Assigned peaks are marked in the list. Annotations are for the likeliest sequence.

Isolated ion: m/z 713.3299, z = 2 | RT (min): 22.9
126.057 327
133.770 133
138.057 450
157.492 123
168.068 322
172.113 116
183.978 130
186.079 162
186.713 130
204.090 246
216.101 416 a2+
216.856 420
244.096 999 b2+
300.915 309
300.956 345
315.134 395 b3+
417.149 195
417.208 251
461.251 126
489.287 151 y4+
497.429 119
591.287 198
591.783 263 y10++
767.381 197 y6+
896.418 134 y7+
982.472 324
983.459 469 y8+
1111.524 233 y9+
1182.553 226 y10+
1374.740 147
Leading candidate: NEAQSEYDAN[Deamidated]RK, 0.85; or none of these, 0.15
Molecular formula: C57H88N18O25; Theoretical neutral mass: 1424.6168 Da; Share of listed intensity explained: 43%; Cleavages seen: 6 of 11; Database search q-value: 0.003; Taxon: Carnobacterium maltaromaticum; Precursor neutral mass: 1424.645 Da; Order taken from the database: N1-E2, Y7-D8, A9-K12

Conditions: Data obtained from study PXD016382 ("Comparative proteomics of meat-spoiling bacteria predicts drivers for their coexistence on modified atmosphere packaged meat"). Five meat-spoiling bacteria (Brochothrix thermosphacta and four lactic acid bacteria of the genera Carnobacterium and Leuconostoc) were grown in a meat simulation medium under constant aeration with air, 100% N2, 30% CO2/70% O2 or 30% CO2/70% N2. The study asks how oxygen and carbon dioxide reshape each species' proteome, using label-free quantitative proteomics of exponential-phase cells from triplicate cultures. Sample conditions: material: bacterial cells; medium: meat simulation medium; time: exponential growth phase. enzyme=trypsin. The peptide ions were fragmented by HCD; the mass spectrometer was Q Exactive HF-X.